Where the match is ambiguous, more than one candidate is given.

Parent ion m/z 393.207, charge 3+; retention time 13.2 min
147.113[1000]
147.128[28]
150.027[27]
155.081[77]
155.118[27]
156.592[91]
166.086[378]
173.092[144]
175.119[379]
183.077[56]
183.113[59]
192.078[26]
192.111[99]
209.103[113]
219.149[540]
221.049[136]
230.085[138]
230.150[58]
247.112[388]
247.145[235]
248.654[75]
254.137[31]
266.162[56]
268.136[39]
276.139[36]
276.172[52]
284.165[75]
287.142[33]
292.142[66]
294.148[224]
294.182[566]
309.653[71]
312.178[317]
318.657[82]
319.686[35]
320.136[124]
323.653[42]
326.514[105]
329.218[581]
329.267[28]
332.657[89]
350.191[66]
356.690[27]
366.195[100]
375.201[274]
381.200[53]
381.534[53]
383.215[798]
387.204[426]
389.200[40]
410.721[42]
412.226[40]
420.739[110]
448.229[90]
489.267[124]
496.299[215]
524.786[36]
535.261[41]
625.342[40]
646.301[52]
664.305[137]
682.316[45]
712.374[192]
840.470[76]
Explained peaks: 156.592: y(2) 2+, 173.092: a(2), 175.119: y(1), 183.077: b(2)-H2O, 192.111: y(3) 2+, 209.103: AH internal, 248.654: y(4) 2+, 266.162: HK internal, 268.136: b(5)-H2O 2+, 312.178: y(2), 320.136: b(3)-H2O, 326.514: y(8) 3+, 332.657: b(6)-H2O 2+, 350.191: y(9) 3+, 356.690: y(6) 2+, 383.215: y(3), 387.204: p-H2O 3+, 389.200: b(7)-H2O 2+, 412.226: y(7)-NH3 2+, 420.739: y(7) 2+, 448.229: b(4)-H2O, 489.267: y(8) 2+, 496.299: y(4), 524.786: y(9) 2+, 535.261: b(5)-H2O, 625.342: y(5), 664.305: b(6)-H2O, 682.316: b(6), 712.374: y(6), 840.470: y(7)
Proposed peptide: EAHKSEIAHR [0.99]
Molecular formula: C49H80N18O16 | Theoretical neutral mass: 1176.6000 Da | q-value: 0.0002 | Precursor neutral mass: 1176.599 Da | Order not shown by the fragments: none

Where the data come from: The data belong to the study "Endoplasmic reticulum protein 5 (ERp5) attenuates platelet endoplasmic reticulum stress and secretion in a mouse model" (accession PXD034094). Organism: Mus musculus. Sample conditions: genotype: wild type; material: platelet releasate; treatment: thrombin 0.5 U/ml; time: 5 min; sex: male. The proteins had been digested by trypsin. MS instrument: Q Exactive HF | fragmentation: HCD.